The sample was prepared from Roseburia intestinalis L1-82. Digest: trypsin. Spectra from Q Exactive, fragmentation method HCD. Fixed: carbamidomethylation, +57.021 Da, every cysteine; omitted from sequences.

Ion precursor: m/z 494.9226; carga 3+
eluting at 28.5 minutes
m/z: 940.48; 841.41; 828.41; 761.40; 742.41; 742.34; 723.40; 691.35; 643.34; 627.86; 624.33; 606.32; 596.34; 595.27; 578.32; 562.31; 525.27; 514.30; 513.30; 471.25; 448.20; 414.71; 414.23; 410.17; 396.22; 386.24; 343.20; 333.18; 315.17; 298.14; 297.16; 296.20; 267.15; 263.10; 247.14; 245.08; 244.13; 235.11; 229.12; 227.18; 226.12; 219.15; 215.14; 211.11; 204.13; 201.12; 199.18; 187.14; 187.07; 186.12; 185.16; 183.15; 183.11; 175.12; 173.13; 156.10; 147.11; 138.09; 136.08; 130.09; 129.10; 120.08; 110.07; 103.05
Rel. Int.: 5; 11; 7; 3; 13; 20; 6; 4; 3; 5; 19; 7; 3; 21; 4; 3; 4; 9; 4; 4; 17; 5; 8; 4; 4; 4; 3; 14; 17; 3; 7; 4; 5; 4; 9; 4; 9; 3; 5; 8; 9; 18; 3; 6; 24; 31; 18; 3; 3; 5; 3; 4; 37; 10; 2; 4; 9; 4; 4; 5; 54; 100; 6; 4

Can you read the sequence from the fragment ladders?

Neutral mass 1481.746 Da (precursor m/z 494.9226, 3+).

The y series is read from the C-terminus and starts from water plus a proton (19.018):
y1 147.11: +128.09 = K
y2 204.13: +57.02 = G
y3 333.18: +129.05 = E
y4 448.20: +115.02 = D
y5 595.27: +147.07 = F
y6 742.34: +147.07 = F
y7 841.41: +99.07 = V
y8 940.48: +99.07 = V
From the end of the y ladder to the whole peptide (MH+): 542.27 = a gap (residues unknown)

Partial sequence: (542.27 Da)VVFFDEGK.

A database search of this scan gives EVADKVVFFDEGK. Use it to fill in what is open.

The gap of 542.27 is EVADK, calculated 542.270.
The peptide's calculated mass is 1481.740 Da.

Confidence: 0.99
Explained peaks: 120.08 immonium F, 129.10 y1-H2O, 130.09 y1-NH3, 147.11 y1, 186.12 y2-H2O, 187.07 internal-AD, 201.12 a2, 204.13 y2, 211.11 b2-H2O, 219.15 internal-VF-CO, 229.12 b2, 235.11 internal-FD-CO, 244.13 internal-DK, 245.08 internal-DE, 247.14 internal-VF, 263.10 internal-FD, 298.14 y5^2+, 315.17 y3-H2O, 333.18 y3, 343.20 internal-DKV, 410.17 internal-FFD, 414.23 internal-VADK, 448.20 y4, 525.27 b5-H2O, 595.27 y5, 624.33 b6-H2O, 723.40 b7-H2O, 742.34 y6, 841.41 y7, 940.48 y8